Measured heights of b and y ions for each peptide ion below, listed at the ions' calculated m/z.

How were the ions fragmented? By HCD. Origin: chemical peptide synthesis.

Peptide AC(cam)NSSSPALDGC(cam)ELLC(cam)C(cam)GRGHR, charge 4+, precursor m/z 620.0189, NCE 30
175.119 / 13 y1
232.075 / 12 b2
346.118 / 3 b3
371.680 / 2 y6(2+)
433.150 / 6 b4
451.695 / 15 y7(2+)
473.213 / 5 y11(3+)
508.237 / 25 y8(2+)
564.779 / 32 y9(2+)
568.257 / 5 y14(3+)
607.214 / 10 b6
624.287 / 26 y16(3+)
629.301 / 42 y10(2+)
709.316 / 23 y11(2+)
737.827 / 78 y12(2+)
775.304 / 20 b8
795.340 / 100 y13(2+)
851.882 / 36 y14(2+)
887.401 / 15 y15(2+)
888.388 / 11 b9
935.927 / 12 y16(2+)

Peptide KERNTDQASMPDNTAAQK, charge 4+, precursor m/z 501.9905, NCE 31
147.113 / 27 y1
209.126 / 2 y4(2+)
258.145 / 15 b2
259.650 / 3 y5(2+)
275.171 / 11 y2
315.172 / 2 b5(2+)
344.169 / 3 b9(3+)
346.208 / 28 y3
372.685 / 10 b6(2+)
417.246 / 46 y4
422.712 / 38 y8(2+)
436.715 / 17 b7(2+)
458.542 / 3 b12(3+)
472.233 / 32 b8(2+)
515.749 / 100 b9(2+)
518.293 / 22 y5
530.239 / 3 b14(3+)
567.266 / 7 y11(2+)
581.269 / 47 b10(2+)
632.336 / 22 y6
687.309 / 17 b12(2+)
747.363 / 12 y7
844.416 / 20 y8
872.422 / 3 b7
943.459 / 2 b8
1030.491 / 4 b9
1161.532 / 5 b10

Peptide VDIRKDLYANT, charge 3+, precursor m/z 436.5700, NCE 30
120.066 / 100 y1
215.103 / 37 b2
234.108 / 6 y2
364.208 / 18 b6(2+)
412.711 / 2 y7(2+)
420.751 / 11 b7(2+)
484.288 / 7 b4
502.282 / 26 b8(2+)
537.801 / 25 b9(2+)
547.304 / 4 y9(2+)
594.822 / 17 b10(2+)
604.817 / 5 y10(2+)
612.383 / 4 b5
727.410 / 15 b6
840.494 / 10 b7
980.516 / 2 y8
1003.557 / 4 b8

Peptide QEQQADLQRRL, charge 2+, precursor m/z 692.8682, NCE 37
258.108 / 69 b2
343.227 / 67 y5(2+)
386.167 / 40 b3
627.321 / 100 b10(2+)
685.447 / 97 y5
871.511 / 38 y7